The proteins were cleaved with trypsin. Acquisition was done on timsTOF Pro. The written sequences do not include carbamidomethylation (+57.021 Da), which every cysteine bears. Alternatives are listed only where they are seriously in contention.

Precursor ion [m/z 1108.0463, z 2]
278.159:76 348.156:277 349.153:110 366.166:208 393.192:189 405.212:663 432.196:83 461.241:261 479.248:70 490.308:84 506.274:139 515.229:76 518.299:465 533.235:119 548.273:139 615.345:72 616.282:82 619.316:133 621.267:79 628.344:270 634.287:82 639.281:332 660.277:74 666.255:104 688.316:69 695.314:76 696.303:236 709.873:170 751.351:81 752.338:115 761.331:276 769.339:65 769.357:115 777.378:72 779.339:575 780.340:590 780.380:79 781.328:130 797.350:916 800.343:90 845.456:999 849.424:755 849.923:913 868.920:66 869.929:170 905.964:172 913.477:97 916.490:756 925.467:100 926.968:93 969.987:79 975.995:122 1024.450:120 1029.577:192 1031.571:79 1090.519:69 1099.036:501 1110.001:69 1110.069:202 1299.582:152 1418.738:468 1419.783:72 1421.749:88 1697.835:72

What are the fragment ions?
393.19  y3
506.27  y4
845.46  y7
916.49  y8
1029.58  y9
1418.74  y12
709.87  y12^2+
868.92  y15^2+
925.47  y16^2+
976.00  y17^2+
366.17  b3
479.25  b4
639.28  b5
696.30  b6
797.35  b7
1299.58  b11
348.16  b3-18
461.24  b4-18
621.27  b5-18
779.34  b7-18
769.36  a7
1099.04  precursor-18^2+

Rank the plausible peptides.
TYTLCGTPEYIAPEIIMSR
Conf.: secure, 99%
Other candidates: none

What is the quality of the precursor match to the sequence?
Theory gives m/z 1108.0423; the error is then +3.6 ppm.

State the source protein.
cAMP-dependent protein kinase (EDS130_LOCUS10792, A0A814B3H8, Adineta ricciae), residues 203 to 221 (shared; other genes: 1).

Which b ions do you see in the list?
b3, b4, b5, b6, b7 and b11.

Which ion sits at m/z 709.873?
The ion observed at m/z 709.873 is y12^2+. It represents the last 12 residues (PEYIAPEIIMSR), charge 2+.